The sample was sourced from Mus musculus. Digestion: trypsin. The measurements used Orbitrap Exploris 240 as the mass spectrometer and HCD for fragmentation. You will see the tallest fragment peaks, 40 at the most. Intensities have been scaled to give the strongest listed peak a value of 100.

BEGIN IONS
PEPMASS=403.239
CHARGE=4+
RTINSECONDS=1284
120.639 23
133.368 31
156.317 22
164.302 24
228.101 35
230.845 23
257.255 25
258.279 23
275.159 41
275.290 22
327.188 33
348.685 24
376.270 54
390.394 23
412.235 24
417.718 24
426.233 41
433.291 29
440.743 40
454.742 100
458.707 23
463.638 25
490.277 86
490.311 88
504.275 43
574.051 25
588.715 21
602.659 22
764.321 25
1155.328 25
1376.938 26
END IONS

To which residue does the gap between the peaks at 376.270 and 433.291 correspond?
The gap comes to 57.021. The residue that fits is glycine (G), residue mass 57.021.

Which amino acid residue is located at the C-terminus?
Lysine (K)

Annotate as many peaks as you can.
376.27 → y1 +K[TMT6plex]
433.29 → y2 +G
490.31 → y3 +G
426.23 → b5^2
454.74 → b6^2 +G
504.28 → b7^2 +V
417.72 → b5-NH3^2

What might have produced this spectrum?
[TMT6plex]-AQREHGVLGGK[TMT6plex]
Reliability: 99%
Runners-up: none close